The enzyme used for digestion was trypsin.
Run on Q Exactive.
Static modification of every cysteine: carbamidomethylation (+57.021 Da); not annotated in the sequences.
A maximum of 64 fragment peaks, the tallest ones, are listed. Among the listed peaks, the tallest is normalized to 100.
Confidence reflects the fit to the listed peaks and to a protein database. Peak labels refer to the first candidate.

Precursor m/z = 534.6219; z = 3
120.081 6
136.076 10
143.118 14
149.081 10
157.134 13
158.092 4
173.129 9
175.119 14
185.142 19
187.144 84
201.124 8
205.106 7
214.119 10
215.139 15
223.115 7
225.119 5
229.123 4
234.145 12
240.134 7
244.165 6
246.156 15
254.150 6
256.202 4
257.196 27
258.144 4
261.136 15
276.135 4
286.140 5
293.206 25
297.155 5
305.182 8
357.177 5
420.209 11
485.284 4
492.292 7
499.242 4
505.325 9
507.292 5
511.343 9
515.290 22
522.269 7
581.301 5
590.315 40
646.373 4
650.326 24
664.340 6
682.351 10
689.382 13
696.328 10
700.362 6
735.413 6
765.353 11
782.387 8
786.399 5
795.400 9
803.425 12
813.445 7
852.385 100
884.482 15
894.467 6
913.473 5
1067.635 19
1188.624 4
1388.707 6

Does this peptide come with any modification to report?
No modification to report.

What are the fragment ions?
m/z 590.32: y6
m/z 884.48: y9-H2O
m/z 689.38: y7
m/z 803.43: y8
m/z 234.15: y2
m/z 420.21: y4
m/z 682.35: b7-H2O
m/z 305.18: y3
m/z 240.13: b2-H2O
m/z 664.34: y14-NH3^2+
m/z 700.36: b7
m/z 286.14: internal GID
m/z 581.30: b6-H2O
m/z 913.47: b9
m/z 786.40: y8-NH3
m/z 357.18: internal GIDA
m/z 258.14: b2

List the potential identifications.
{"EKVNGATVNVGIDASK": "99%"}
Probably co-isolated: TLSDQFEAR, 2+, precursor 533.76. Ions: y1 175.12, b2 215.14, y2 246.16, y4 522.27, y5 650.33, y6 765.35, y7 852.39